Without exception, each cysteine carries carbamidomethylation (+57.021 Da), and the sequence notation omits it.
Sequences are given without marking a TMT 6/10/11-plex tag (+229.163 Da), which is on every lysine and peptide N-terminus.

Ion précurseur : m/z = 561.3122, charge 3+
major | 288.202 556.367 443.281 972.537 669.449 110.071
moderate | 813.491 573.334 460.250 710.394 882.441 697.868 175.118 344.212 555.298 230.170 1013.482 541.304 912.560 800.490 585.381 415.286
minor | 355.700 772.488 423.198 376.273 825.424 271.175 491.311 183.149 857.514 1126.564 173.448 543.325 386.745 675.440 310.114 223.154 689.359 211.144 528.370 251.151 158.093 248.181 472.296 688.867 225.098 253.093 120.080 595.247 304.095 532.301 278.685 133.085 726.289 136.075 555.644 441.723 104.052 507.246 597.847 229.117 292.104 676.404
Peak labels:
288.202: y2
556.367: b3
443.281: b2
972.537: b7
669.449: b4
110.071: imm H
573.334: y5
460.250: y4
710.394: y6
882.441: y8
697.868: b11(2+)
175.118: y1
344.212: b1
555.298: b8(2+)
230.170: intact tag
1013.482: y9
800.490: b5
415.286: a2
355.700: y6(2+)
772.488: a5
423.198: int(GDHL)
825.424: y7
271.175: y2-NH3
857.514: b6
1126.564: y10
310.114: int(GDH)
223.154: int(HL-CO)
689.359: b11-NH3(2+)
528.370: a3
251.151: int(HL)
158.093: y1-NH3
688.867: b11-H2O(2+)
225.098: int(DH-CO)
253.093: int(DH)
304.095: int(MGD)
441.723: y8(2+)
104.052: imm M
507.246: y9(2+)
229.117: int(DL)
Candidate: NVLLMGDHLGDLR
Confidence: confident, 99%
Also possible: none
PTMs: only the fixed ones; Bonds covered: 11 of 12; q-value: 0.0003; Order not shown by the fragments: G10-D11

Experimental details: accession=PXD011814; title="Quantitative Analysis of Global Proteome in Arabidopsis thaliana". The specimen is from Arabidopsis thaliana. Recorded for this sample: material: seedling. enzyme=trypsin. The measurements used Q Exactive as the mass spectrometer and HCD for fragmentation.